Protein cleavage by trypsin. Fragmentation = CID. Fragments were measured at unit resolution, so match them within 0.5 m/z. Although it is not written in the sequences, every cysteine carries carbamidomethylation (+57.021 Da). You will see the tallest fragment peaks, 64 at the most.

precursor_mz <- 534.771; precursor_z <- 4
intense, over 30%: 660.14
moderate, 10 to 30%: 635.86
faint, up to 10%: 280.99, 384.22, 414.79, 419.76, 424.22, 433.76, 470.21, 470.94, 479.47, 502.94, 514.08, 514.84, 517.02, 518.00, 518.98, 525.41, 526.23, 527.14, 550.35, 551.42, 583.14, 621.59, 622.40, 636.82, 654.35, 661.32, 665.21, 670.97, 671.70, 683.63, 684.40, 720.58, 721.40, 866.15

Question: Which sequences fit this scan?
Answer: SADDVAHVAPSEQPSSKPSVK (0.99)

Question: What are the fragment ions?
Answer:
433.76	b9^2
635.86	y12^2
660.14	y19^3

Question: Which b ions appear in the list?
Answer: b9.

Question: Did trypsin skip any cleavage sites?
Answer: No site was missed.